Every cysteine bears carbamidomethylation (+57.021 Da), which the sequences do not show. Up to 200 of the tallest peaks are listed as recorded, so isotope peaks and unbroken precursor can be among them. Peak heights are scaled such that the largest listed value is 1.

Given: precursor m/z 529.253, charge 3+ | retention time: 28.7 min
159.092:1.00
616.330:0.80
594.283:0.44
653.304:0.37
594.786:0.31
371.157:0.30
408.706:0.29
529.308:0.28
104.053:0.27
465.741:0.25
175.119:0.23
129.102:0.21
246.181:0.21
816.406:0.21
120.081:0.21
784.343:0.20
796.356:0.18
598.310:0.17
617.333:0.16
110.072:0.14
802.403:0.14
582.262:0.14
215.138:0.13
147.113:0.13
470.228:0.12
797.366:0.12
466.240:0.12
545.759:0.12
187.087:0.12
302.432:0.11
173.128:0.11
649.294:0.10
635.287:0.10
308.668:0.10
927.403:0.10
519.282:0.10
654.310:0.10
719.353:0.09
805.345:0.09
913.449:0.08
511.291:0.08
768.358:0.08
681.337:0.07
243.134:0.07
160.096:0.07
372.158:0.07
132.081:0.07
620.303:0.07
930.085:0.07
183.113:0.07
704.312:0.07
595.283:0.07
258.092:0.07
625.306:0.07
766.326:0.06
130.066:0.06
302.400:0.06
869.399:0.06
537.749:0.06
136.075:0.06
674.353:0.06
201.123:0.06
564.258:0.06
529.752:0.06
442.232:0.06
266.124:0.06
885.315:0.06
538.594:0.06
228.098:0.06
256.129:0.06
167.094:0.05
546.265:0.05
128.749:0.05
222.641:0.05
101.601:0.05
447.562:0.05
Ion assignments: 104.053 [immonium M], 110.072 [immonium H], 129.102 [y1-H2O], 147.113 [y1], 159.092 [immonium W], 160.096 [immonium W isotope], 246.181 [y2], 256.129 [int. PGT], 266.124 [b3], 308.668 [y6^2+], 371.157 [int. PGTD], 372.158 [int. PGTD isotope], 519.282 [y5], 564.258 [b7-H2O], 582.262 [b7], 598.310 [y6-H2O], 616.330 [y6], 617.333 [y6 isotope], 625.306 [a8], 635.287 [b8-H2O], 653.304 [b8], 654.310 [b8 isotope], 766.326 [b9-H2O], 784.343 [b9], 802.403 [y7]
Top hit: AGHTSGAAMWPGTDVK [confident]
Formula: C68H104N20O22S | Calculated monoisotopic mass: 1584.7355 Da | Share of listed intensity explained: 48% | Cleavages seen: 8 of 15

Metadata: Source organism: Homo sapiens. Recorded for this sample: material: synovial fluid; clinical group: knee osteoarthritis. Enzymatic digestion was performed using trypsin. Which instrument and fragmentation? Q Exactive HF-X and HCD.